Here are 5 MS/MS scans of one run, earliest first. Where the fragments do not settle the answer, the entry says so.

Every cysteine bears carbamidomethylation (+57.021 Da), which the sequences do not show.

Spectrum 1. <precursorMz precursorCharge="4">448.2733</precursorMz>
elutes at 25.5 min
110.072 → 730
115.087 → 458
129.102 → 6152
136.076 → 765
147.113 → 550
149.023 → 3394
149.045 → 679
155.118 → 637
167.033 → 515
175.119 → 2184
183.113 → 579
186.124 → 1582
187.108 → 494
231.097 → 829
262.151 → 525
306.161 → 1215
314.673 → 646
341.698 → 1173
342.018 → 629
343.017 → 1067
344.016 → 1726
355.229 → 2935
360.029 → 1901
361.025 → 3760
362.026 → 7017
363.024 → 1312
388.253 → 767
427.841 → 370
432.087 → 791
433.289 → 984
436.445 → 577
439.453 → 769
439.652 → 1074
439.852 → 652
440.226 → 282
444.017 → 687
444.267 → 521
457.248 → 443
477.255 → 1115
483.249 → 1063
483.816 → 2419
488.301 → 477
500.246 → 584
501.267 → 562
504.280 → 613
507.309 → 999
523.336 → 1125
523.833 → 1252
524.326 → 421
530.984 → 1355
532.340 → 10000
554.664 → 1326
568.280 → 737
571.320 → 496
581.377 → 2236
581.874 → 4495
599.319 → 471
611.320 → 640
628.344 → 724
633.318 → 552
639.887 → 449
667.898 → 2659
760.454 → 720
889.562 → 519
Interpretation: KAAGKGDVPTKRPPVLR
Conf.: 99%
Ion assignments:
- y1, 175.119
- y5, 581.377
- y7(2+), 433.289
- y8(2+), 483.816
- y9(2+), 532.340
- y9(3+), 355.229
- y10(2+), 581.874
- y10(3+), 388.253
- y12(2+), 667.898
- y13(3+), 488.301
- y14(2+), 760.454
- y14(3+), 507.309
- y15(3+), 530.984
- y16(3+), 554.664
- b7, 628.344
- b7(2+), 314.673
- y9-H2O(2+), 523.336
- y9-NH3(2+), 523.833
- b2-NH3, 183.113
- b7-NH3, 611.320
- b7-NH3(2+), 306.161
- prec-NH3(4+), 444.017
- int(GK), 186.124
- prec-NH3(4+) 13C, 444.267

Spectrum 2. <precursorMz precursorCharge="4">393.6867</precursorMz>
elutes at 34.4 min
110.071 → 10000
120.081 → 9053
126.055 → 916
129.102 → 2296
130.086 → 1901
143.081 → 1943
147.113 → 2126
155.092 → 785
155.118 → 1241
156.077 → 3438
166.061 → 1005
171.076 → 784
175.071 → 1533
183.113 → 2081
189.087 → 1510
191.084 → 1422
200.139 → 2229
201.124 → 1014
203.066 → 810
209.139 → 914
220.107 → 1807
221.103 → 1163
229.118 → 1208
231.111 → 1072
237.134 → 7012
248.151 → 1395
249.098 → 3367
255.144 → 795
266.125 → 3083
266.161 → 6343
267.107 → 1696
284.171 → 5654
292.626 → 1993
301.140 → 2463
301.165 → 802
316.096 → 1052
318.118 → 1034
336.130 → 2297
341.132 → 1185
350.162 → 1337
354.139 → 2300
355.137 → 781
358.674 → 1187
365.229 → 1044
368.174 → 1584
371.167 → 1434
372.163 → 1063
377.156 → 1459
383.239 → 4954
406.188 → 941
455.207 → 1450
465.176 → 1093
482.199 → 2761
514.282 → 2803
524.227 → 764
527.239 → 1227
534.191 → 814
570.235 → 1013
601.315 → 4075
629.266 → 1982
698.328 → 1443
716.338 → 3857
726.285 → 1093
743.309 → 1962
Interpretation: SEHQFNIDSMVHK
Conf.: 99%
Ion assignments:
- y1, 147.113
- y2, 284.171
- y3, 383.239
- y4, 514.282
- y5, 601.315
- y6, 716.338
- y6(2+), 358.674
- b3, 354.139
- b4, 482.199
- b5, 629.266
- b6, 743.309
- b6(2+), 372.163
- y1-H2O, 129.102
- y1-NH3, 130.086
- y2-H2O, 266.161
- y3-H2O, 365.229
- y6-H2O, 698.328
- y6-NH3(2+), 350.162
- b3-H2O, 336.130
- b4-NH3, 465.176
- b6-NH3, 726.285
- a2, 189.087
- int(DS-CO), 175.071
- int(ID-CO), 201.124
- int(DS), 203.066
- int(VH-CO), 209.139
- int(ID), 229.118
- int(VH), 237.134
- int(EH-H2O), 249.098
- int(HQ), 266.125
- int(EH), 267.107
- int(MVH), 368.174
- int(SMVH), 455.207
- int(HQFN), 527.239
- immonium H, 110.071
- immonium F, 120.081

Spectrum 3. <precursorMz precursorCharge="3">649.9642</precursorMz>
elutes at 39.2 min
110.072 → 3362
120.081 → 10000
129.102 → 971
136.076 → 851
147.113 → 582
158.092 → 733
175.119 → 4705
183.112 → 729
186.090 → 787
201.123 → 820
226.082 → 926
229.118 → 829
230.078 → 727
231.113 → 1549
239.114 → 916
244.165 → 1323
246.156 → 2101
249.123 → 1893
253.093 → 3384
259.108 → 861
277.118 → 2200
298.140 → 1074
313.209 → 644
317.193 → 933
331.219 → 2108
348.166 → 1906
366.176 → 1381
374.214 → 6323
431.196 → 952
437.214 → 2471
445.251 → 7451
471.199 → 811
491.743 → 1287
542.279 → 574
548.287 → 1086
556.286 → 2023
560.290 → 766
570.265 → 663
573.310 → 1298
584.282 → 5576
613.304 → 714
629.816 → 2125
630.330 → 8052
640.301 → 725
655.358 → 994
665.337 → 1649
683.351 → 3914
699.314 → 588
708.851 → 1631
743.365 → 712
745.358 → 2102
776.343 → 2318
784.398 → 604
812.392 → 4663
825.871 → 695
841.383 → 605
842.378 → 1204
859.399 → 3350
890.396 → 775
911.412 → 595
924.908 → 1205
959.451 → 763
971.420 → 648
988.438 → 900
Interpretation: HDIAFVEFENDGQAGAAR with an M+1 precursor
Conf.: 85%
Next best: something else [15%]
Ion assignments:
- y1, 175.119
- y2, 246.156
- y3, 317.193
- y4, 374.214
- y5, 445.251
- y6, 573.310
- y7, 630.330
- y8, 745.358
- y9, 859.399
- y10, 988.438
- b2, 253.093
- b3, 366.176
- b4, 437.214
- b5, 584.282
- b6, 683.351
- b7, 812.392
- y1-NH3, 158.092
- y6-NH3, 556.286
- y7-NH3, 613.304
- y9-H2O, 841.383
- y9-NH3, 842.378
- y10-NH3, 971.420
- b3-H2O, 348.166
- b6-H2O, 665.337
- a6, 655.358
- a7, 784.398
- int(DI-CO), 201.123
- int(DI), 229.118
- int(ND), 230.078
- int(EF-CO), 249.123
- int(EF-H2O), 259.108
- int(EF), 277.118
- immonium H, 110.072
- immonium F, 120.081

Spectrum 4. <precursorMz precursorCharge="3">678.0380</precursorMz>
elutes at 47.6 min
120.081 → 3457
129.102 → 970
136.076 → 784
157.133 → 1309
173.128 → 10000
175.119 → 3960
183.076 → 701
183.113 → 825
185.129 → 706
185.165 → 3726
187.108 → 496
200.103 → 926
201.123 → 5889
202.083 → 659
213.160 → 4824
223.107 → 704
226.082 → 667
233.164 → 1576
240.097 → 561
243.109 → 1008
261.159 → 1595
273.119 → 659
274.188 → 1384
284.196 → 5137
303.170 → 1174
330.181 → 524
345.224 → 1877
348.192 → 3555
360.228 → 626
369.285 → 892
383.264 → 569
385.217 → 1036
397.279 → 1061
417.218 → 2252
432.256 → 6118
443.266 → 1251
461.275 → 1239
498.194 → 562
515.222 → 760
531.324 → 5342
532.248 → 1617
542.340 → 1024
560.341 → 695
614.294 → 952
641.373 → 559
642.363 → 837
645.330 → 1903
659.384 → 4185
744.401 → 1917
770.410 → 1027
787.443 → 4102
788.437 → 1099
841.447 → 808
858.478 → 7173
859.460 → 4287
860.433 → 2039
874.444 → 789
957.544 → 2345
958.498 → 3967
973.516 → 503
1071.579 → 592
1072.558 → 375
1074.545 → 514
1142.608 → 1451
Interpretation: TVFLVNSANQVAQQVSAVR with an M+1 precursor
Conf.: 90%
Ion assignments:
- y1, 175.119
- y2, 274.188
- y3, 345.224
- y4, 432.256
- y5, 531.324
- y6, 659.384
- y7, 787.443
- y8, 858.478
- y9, 957.544
- b2, 201.123
- b3, 348.192
- b4, 461.275
- b5, 560.341
- y6-H2O, 641.373
- y7-NH3, 770.410
- y7-H2O(2+), 385.217
- y8-NH3, 841.447
- b2-H2O, 183.113
- b3-H2O, 330.181
- b4-H2O, 443.266
- a2, 173.128
- int(LV-CO), 185.165
- int(VS), 187.108
- int(AQ), 200.103
- int(NS), 202.083
- int(LV), 213.160
- int(FL-CO), 233.164
- int(NQ), 243.109
- int(FL), 261.159
- int(NSA), 273.119
- int(VFL), 360.228
- immonium F, 120.081

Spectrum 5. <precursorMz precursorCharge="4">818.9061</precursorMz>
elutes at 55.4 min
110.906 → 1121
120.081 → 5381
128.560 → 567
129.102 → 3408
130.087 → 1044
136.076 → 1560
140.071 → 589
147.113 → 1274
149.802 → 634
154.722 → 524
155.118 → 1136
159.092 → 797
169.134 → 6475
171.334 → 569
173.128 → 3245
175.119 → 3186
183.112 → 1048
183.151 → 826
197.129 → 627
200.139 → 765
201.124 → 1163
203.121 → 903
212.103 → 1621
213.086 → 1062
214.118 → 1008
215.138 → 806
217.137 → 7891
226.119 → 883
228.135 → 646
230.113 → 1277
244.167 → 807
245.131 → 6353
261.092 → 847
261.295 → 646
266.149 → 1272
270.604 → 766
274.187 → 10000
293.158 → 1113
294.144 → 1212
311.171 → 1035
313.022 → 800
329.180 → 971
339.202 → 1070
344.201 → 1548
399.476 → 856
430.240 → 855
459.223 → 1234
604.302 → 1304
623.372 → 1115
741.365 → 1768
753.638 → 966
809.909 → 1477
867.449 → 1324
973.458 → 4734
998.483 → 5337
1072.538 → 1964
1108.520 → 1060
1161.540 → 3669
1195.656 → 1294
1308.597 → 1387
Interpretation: IMVMENVN(deam)KPQLWNIFNQVTMHSQDVR
Conf.: 20%
Next best: IMVMENVNKPQLWN(deam)IFNQVTMHSQDVR [15%]; IMVMEN(deam)VNKPQLWNIFNQVTMHSQDVR [15%]; IMVMENVNKPQLWNIFN(deam)QVTMHSQDVR [10%]; something else [40%]
Ion assignments (top candidate):
- y1, 175.119
- y2, 274.187
- y5, 604.302
- y6, 741.365
- y8, 973.458
- y9, 1072.538
- b2, 245.131
- b3, 344.201
- y5-NH3(2+), 294.144
- a2, 217.137
- int(VT-CO), 173.128
- int(VT-H2O), 183.112
- int(NI-CO), 200.139
- int(VT), 201.124
- int(NV), 214.118
- int(PQ), 226.119
- int(NI), 228.135
- int(ME), 261.092
- int(QVT-H2O), 311.171
- int(QVT), 329.180
- int(PQL), 339.202
- immonium F, 120.081
- immonium W, 159.092

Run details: Material from Homo sapiens was analysed. Peptides were produced with trypsin as the protease. Which fragmentation method? HCD.